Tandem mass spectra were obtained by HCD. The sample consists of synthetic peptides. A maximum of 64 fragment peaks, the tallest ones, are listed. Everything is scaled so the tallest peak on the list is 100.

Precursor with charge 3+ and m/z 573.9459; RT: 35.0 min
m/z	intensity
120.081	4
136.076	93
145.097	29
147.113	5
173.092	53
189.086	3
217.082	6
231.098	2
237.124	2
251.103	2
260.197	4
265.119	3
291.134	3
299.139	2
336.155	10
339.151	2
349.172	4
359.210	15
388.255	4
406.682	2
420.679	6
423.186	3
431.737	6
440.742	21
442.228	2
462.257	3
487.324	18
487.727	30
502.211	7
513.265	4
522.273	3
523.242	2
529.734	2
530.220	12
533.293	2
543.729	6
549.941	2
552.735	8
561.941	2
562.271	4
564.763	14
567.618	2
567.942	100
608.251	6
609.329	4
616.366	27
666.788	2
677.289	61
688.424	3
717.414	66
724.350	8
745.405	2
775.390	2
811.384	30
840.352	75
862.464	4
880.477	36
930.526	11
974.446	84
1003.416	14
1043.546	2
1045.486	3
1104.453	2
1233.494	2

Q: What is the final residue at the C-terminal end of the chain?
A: K, lysine.

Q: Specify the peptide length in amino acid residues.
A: The peptide is 13 residues long.

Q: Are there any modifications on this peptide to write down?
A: Modifications to report: none.

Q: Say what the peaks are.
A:
120.081 → immonium F
136.076 → immonium Y
147.113 → y1
231.098 → int(TE)
237.124 → int(YT-CO)
260.197 → y2
265.119 → int(YT)
339.151 → b5²⁺
359.210 → y6²⁺
388.255 → y3
420.679 → b6²⁺
431.737 → y7-H2O²⁺
440.742 → y7²⁺
487.324 → y4
502.211 → b7²⁺
513.265 → y8-H2O²⁺
522.273 → y8²⁺
530.220 → b4
543.729 → b8-H2O²⁺
552.735 → b8²⁺
567.942 → p-H2O³⁺
608.251 → b9-H2O²⁺
616.366 → y5
666.788 → b10²⁺
677.289 → b5
717.414 → y6
840.352 → b6
862.464 → y7-H2O
880.477 → y7
1003.416 → b7
1043.546 → y8
1104.453 → b8
1233.494 → b9

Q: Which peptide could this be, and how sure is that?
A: REEDFYYTEVQLK
Probability correct: 99%